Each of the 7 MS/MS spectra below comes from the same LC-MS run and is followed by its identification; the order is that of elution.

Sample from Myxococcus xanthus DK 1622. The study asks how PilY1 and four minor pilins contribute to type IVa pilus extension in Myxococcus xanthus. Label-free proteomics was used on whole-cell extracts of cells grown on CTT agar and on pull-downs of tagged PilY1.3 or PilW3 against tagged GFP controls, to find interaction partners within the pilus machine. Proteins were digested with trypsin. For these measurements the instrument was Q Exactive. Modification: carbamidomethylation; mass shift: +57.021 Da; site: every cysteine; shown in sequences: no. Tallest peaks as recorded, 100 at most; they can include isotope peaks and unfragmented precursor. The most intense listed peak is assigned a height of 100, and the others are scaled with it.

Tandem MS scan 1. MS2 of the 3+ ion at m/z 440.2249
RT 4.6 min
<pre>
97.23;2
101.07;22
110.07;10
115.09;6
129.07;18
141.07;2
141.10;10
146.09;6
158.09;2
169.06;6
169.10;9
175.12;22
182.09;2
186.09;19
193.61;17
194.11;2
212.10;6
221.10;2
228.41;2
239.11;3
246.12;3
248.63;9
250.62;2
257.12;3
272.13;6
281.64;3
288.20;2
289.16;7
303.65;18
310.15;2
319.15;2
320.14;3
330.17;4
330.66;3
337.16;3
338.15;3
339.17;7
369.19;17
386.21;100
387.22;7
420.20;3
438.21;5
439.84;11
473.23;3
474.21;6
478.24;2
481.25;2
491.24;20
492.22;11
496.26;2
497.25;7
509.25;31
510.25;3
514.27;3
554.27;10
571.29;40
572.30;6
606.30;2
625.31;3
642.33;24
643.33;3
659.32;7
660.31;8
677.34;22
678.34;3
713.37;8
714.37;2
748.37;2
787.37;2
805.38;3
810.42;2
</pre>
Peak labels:
175.12,y1 +R
289.16,y2 +N
386.21,y3 +P
193.61,y3++
514.27,y4 +Q
571.29,y5 +G
642.33,y6 +A
713.37,y7 +A
810.42,y8 +P
337.16,b3 +QAH
438.21,b4 +T
509.25,b5 +A
606.30,b6 +P
303.65,b6++
677.34,b7 +A
339.17,b7++
748.37,b8 +A
158.09,y1-NH3
272.13,y2-NH3
369.19,y3-NH3
496.26,y4-H2O
497.25,y4-NH3
554.27,y5-NH3
625.31,y6-NH3
182.09,b2-H2O
319.15,b3-H2O
320.14,b3-NH3
420.20,b4-H2O
491.24,b5-H2O
492.22,b5-NH3
246.12,b5-H2O++
659.32,b7-H2O
660.31,b7-NH3
330.17,b7-H2O++
101.07,a1
129.07,int(AG)
141.10,int(AP-CO)
169.10,int(AP)
186.09,int(GQ)
212.10,int(PN)
221.10,int(HT-H2O)
239.11,int(HT)
257.12,int(AGQ)
310.15,int(AHT)
110.07,immonium H
194.11,y3++ iso1
387.22,y3 iso1
510.25,b5 iso1
572.30,y5 iso1
643.33,y6 iso1
678.34,b7 iso1
714.37,y7 iso1
Best hit: QAHTAPAAGQPNR, 0.99
Theoretical neutral mass: 1317.6538 Da
Matched intensity: 88%
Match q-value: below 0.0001
Stretches of unproven order: Q1-H3

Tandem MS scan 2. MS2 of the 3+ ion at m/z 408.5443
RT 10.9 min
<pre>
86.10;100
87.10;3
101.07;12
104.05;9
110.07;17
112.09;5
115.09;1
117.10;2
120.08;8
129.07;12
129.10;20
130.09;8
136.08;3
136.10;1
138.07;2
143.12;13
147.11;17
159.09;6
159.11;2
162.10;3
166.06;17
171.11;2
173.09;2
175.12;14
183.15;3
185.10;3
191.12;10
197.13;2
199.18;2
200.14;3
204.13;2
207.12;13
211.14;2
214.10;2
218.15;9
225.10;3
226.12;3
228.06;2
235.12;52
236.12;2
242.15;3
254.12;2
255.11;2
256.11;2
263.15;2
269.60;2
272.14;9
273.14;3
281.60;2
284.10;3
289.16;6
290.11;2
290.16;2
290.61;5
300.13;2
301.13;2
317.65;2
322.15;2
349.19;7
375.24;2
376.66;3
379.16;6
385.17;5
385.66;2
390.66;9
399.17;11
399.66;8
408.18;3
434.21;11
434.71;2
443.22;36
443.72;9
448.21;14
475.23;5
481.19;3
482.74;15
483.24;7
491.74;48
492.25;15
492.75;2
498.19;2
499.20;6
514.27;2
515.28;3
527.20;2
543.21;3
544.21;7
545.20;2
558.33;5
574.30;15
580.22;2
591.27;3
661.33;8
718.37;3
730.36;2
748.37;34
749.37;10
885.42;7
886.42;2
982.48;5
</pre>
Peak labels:
147.11,y1 +K
218.15,y2 +A
349.19,y3 +M
574.30,y5 +PQ
661.33,y6 +S
748.37,y7 +S
885.42,y8 +H
443.22,y8++
982.48,y9 +P
491.74,y9++
129.07,b2 +AG
242.15,b3 +I
129.10,y1-H2O
130.09,y1-NH3
200.14,y2-H2O
730.36,y7-H2O
434.21,y8-H2O++
434.71,y8-NH3++
482.74,y9-H2O++
101.07,a2
143.12,int(GI-CO)
171.11,int(GI)
183.15,int(IP-CO)
207.12,int(PH-CO)
211.14,int(IP)
225.10,int(HS)
226.12,int(PQ)
235.12,int(PH)
322.15,int(PHS)
86.10,immonium L/I
104.05,immonium M
110.07,immonium H
87.10,immonium L/I iso1
236.12,int(PH) iso1
443.72,y8++ iso1
483.24,y9-H2O++ iso1
492.25,y9++ iso1
492.75,y9++ iso2
749.37,y7 iso1
886.42,y8 iso1
Best hit: AGIPHSSPQMAK, 0.99
Theoretical neutral mass: 1222.6128 Da
Matched intensity: 69%
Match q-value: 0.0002
Stretches of unproven order: A1-G2, P8-Q9

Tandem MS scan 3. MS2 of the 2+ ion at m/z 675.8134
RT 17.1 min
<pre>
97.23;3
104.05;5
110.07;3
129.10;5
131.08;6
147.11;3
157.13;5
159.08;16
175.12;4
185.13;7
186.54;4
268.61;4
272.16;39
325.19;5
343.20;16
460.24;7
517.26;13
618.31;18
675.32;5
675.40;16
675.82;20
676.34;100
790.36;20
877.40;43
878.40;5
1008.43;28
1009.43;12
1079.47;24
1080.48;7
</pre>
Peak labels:
147.11,y1 +K
460.24,y4 +PTD
517.26,y5 +G
618.31,y6 +T
790.36,y8 +GD
877.40,y9 +S
1008.43,y10 +M
1079.47,y11 +A
159.08,b2 +SA
272.16,b3 +L
343.20,b4 +A
129.10,y1-H2O
325.19,b4-H2O
131.08,a2
157.13,int(AL-CO)
185.13,int(AL)
104.05,immonium M
878.40,y9 iso1
1009.43,y10 iso1
1080.48,y11 iso1
Best hit: SALAMSGDTGPTDK, 0.99
Theoretical neutral mass: 1349.6133 Da
Matched intensity: 64%
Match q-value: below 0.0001
Stretches of unproven order: S1-A2, G7-D8, P11-D13

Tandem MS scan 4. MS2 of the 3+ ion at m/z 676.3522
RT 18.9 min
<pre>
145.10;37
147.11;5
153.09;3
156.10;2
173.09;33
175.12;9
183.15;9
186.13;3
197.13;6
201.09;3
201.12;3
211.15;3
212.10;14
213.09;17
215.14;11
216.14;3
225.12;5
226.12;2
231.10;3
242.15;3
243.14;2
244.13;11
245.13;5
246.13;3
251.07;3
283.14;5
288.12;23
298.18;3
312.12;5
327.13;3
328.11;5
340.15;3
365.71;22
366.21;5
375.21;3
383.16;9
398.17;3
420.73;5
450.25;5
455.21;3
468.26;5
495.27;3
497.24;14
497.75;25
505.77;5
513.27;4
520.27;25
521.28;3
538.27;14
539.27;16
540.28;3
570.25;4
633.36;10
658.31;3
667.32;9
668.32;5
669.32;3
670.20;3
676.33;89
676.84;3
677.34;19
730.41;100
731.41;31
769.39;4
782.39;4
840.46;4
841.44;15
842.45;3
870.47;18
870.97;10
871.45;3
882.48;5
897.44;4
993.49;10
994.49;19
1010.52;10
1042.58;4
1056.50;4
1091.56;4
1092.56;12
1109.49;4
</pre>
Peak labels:
147.11,y1 +K
520.27,y5
633.36,y6 +I
730.41,y7 +P
365.71,y7++
1042.58,y10 +ALQ
870.47,y17++
173.09,b2 +TA
288.12,b3 +D
570.25,b6 +PNA
1056.50,b11
201.12,y2-NH3
840.46,y8-H2O
841.44,y8-NH3
420.73,y8-H2O++
145.10,a2
183.15,int(PI-CO)
186.13,int(GK)
201.09,int(EA)
211.15,int(PI)
212.10,int(PN)
213.09,int(DP)
231.10,int(TE)
283.14,int(PNA)
298.18,int(PIS)
327.13,int(DPN)
398.17,int(ADPN)
468.26,int(PNAGK)
366.21,y7++ iso1
521.28,y5 iso1
731.41,y7 iso1
842.45,y8-NH3 iso1
870.97,y17++ iso1
Best hit: TADPNAGKTEALQPISNTAK, 0.90
Theoretical neutral mass: 2026.0331 Da
Matched intensity: 52%
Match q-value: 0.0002
Stretches of unproven order: T1-A2, P4-A6, G7-E10, L12-Q13, S16-A19

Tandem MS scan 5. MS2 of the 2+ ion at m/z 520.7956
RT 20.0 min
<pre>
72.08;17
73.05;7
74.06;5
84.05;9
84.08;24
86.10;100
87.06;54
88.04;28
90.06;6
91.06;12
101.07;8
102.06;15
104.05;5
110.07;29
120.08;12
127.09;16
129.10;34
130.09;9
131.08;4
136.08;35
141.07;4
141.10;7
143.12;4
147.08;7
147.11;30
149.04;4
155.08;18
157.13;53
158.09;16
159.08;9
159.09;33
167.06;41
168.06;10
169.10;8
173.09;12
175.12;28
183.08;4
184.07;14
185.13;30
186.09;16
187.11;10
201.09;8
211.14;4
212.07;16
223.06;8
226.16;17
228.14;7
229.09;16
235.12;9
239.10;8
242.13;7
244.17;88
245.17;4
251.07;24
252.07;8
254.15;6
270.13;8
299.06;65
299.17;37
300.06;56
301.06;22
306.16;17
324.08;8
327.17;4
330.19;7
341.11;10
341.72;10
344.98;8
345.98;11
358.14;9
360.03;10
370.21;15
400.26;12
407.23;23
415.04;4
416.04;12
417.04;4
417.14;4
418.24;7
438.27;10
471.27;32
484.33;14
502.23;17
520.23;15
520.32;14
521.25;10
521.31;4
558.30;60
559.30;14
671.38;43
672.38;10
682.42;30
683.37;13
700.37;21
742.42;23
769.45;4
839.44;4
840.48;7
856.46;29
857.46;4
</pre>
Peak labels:
175.12,y1 +R
471.27,y4 +PAQ
558.30,y5 +S
671.38,y6 +L
742.42,y7 +A
856.46,y8 +N
185.13,b2 +AL
299.17,b3 +N
370.21,b4 +A
158.09,y1-NH3
839.44,y8-NH3
157.13,a2
84.05,immonium Q-NH3
86.10,immonium L/I
87.06,immonium N
101.07,immonium Q
559.30,y5 iso1
672.38,y6 iso1
857.46,y8 iso1
Best hit: ALNALSPAQR, 0.99
Theoretical neutral mass: 1039.5774 Da
Matched intensity: 32%
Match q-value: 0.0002
Stretches of unproven order: A1-L2, P7-Q9

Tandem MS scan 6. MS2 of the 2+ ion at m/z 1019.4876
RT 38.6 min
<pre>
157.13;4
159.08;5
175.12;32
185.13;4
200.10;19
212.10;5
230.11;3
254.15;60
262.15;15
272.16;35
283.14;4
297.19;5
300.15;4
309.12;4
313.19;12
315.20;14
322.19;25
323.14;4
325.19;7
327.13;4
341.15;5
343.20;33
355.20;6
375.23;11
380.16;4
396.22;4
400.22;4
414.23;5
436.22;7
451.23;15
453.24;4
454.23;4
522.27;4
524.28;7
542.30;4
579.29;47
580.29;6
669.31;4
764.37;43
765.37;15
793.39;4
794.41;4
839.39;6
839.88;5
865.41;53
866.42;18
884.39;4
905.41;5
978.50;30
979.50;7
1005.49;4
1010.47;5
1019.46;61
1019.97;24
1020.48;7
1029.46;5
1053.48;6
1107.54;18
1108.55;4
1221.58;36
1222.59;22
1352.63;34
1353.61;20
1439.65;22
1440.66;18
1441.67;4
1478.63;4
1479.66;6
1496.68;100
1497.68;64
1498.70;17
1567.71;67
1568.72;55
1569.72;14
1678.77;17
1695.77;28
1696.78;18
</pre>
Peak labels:
175.12,y1 +R
322.19,y2 +F
451.23,y3 +E
522.27,y4 +A
579.29,y5 +G
764.37,y7 +GQ
865.41,y8 +T
978.50,y9 +L
1107.54,y10 +E
1221.58,y11 +N
1352.63,y12 +M
1439.65,y13 +S
1496.68,y14 +G
1567.71,y15 +A
1695.77,y16 +Q
159.08,b2 +GT
272.16,b3 +L
343.20,b4 +A
542.30,b6 +QA
1479.66,y14-NH3
839.39,y16-H2O++
254.15,b3-H2O
325.19,b4-H2O
453.24,b5-H2O
454.23,b5-NH3
524.28,b6-H2O
669.31,b8-NH3
315.20,a4
1010.47,precursor-H2O++
157.13,int(LA-CO)
185.13,int(LA)
200.10,int(AQ)
313.19,int(LAQ)
400.22,int(LTGQ)
414.23,int(TLAQ)
580.29,y5 iso1
765.37,y7 iso1
866.42,y8 iso1
979.50,y9 iso1
1108.55,y10 iso1
1222.59,y11 iso1
1440.66,y13 iso1
1441.67,y13 iso2
1497.68,y14 iso1
1498.70,y14 iso2
1568.72,y15 iso1
1569.72,y15 iso2
1696.78,y16 iso1
Best hit: GTLAQAGSMNELTGQGAEFR, 0.99
Theoretical neutral mass: 2036.9586 Da
Matched intensity: 81%
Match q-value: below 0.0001
Stretches of unproven order: G1-T2, G14-Q15

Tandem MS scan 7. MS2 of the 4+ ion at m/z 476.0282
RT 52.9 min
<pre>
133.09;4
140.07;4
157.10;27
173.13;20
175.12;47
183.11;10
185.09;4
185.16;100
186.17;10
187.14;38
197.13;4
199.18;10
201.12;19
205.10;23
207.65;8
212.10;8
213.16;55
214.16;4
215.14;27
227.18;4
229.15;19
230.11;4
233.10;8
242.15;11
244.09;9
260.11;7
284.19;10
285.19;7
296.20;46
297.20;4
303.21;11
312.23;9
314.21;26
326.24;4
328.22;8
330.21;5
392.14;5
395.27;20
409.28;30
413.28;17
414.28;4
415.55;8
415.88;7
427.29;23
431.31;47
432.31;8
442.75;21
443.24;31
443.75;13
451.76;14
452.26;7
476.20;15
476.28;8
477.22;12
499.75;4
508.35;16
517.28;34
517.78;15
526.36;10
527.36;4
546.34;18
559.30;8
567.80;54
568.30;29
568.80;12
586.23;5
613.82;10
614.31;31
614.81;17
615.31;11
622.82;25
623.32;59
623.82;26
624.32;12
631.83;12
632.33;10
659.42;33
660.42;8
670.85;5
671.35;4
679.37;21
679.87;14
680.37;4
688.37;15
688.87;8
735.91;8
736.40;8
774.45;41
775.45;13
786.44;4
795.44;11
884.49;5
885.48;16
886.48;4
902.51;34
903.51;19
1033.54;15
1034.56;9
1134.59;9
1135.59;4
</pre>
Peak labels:
175.12,y1 +R
303.21,y2 +K
431.31,y3 +K
546.34,y4 +D
659.42,y5 +L
330.21,y5++
774.45,y6 +D
902.51,y7 +Q
451.76,y7++
1033.54,y8 +M
517.28,y8++
1134.59,y9 +T
567.80,y9++
631.83,y10++ +Q
688.37,y11++ +L
795.44,y13++ +TL
213.16,b2 +VL
312.23,b3 +V
413.28,b4 +T
526.36,b5 +L
207.65,y3-NH3++
884.49,y7-H2O
885.48,y7-NH3
442.75,y7-H2O++
443.24,y7-NH3++
622.82,y10-H2O++
623.32,y10-NH3++
679.37,y11-H2O++
735.91,y12-H2O++
736.40,y12-NH3++
786.44,y13-H2O++
395.27,b4-H2O
508.35,b5-H2O
185.16,a2
173.13,int(VT-CO)
183.11,int(VT-H2O)
187.14,int(TL-CO)
197.13,int(TL-H2O)
199.18,int(LL-CO)
201.12,int(VT)
205.10,int(TM-CO)
212.10,int(QT-H2O)
215.14,int(TL)
227.18,int(LL)
230.11,int(QT)
233.10,int(TM)
242.15,int(LQ)
244.09,int(QD)
260.11,int(MQ)
296.20,int(LVT-H2O)
314.21,int(LVT)
328.22,int(TLL)
427.29,int(LVTL)
186.17,a2 iso1
214.16,b2 iso1
297.20,int(LVT-H2O) iso1
414.28,b4 iso1
432.31,y3 iso1
443.75,y7-NH3++ iso1
452.26,y7++ iso1
517.78,y8++ iso1
527.36,b5 iso1
568.30,y9++ iso1
568.80,y9++ iso2
623.82,y10-NH3++ iso1
624.32,y10-NH3++ iso2
632.33,y10++ iso1
660.42,y5 iso1
679.87,y11-H2O++ iso1
680.37,y11-H2O++ iso2
688.87,y11++ iso1
775.45,y6 iso1
886.48,y7-NH3 iso1
903.51,y7 iso1
1135.59,y9 iso1
Best hit: VLVTLLQTMQDLDKKR, 0.99
Theoretical neutral mass: 1900.0816 Da
Matched intensity: 84%
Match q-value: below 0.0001
Stretches of unproven order: V1-L2